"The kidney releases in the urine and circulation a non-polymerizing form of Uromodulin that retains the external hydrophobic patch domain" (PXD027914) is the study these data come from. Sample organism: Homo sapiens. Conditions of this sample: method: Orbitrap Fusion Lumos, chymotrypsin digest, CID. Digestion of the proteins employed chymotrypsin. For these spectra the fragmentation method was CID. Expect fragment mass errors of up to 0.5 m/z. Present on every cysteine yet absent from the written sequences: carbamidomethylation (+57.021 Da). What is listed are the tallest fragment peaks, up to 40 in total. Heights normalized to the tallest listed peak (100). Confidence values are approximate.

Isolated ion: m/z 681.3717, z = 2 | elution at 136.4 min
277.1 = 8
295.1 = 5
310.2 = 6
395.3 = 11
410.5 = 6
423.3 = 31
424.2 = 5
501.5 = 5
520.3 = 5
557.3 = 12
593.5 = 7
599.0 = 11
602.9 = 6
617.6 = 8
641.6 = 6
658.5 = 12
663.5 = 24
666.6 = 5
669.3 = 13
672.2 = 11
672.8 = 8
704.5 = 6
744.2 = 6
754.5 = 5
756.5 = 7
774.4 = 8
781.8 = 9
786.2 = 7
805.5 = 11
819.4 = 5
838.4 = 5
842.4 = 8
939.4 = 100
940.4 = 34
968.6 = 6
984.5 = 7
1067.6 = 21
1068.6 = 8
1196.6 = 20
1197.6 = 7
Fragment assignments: 295.1: y2 +EF, 557.3: y4 +YV, 658.5: y5 +T, 842.4: y7 +PS, 939.4: y8 +P, 310.2: b3 +LVP, 423.3: b4 +L, 520.3: b5 +P, 704.5: b7 +PS, 805.5: b8 +T, 968.6: b9 +Y, 1067.6: b10 +V, 1196.6: b11 +E, 277.1: y2-H2O, 395.3: a4, 672.2: p-H2O²⁺, 424.2: b4 M+1, 940.4: y8 M+1, 1068.6: b10 M+1, 1197.6: b11 M+1
Sequences that fit:
- LVPLPPSTYVEF 99%
Chemical formula: C67H100N12O18
Share of listed intensity explained: 68%
Bonds covered: 8 of 11
Precursor neutral mass: 1360.729 Da
Termini: one end was not made by the enzyme
Order not shown by the fragments: L1-P3, P6-S7